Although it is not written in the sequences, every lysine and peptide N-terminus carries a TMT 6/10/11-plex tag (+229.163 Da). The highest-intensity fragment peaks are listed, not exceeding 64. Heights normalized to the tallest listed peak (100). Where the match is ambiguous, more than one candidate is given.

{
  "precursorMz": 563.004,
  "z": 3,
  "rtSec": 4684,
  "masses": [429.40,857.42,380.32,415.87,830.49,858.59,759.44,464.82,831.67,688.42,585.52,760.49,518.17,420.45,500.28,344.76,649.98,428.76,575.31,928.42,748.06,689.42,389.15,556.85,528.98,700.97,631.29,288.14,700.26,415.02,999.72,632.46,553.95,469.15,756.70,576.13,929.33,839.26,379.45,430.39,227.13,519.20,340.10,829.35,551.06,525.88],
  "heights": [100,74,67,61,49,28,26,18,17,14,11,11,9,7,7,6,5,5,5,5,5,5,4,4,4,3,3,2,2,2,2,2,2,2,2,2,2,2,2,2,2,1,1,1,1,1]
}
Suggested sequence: VVFIAAPELETLR (prob. 0.99)
Molecular formula: C76[13C]4H132N17[15N]O21 | Monoisotopic mass: 1685.9919 Da | Share of listed intensity explained: 91% | Bond coverage: 8 of 12 | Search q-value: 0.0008 | Observed mass: 1685.990 Da | Peptide ends: one end was not made by the enzyme
What each peak is:
429.40 → y(7)(2+)
857.42 → y(7)
380.32 → b(5)(2+) or y(6)(2+)
415.87 → b(6)(2+)
830.49 → b(6)
858.59 → y(7) isotope
759.44 → b(5)
464.82 → y(8)(2+)
831.67 → b(6) isotope
688.42 → b(4)
585.52 → b(9)(2+)
760.49 → b(5) isotope
518.17 → y(4)
649.98 → b(10)(2+)
575.31 → b(3)
928.42 → y(8)
748.06 → b(12)-18(2+)
689.42 → b(4) isotope
389.15 → y(3)
528.98 → b(8)(2+)
631.29 → y(5)
288.14 → y(2)
700.26 → b(11)(2+)
576.13 → b(3) isotope
929.33 → y(8) isotope
519.20 → y(4) isotope

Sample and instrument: Biological source: Homo sapiens. The sample: material: nuclear lysate; extract: streptavidin enrichment of biotin-tagged chromatin proteins. Cleavage enzyme: trypsin. Acquired on LTQ Orbitrap with CID. The fragment scans are low resolution (about ±0.5 m/z).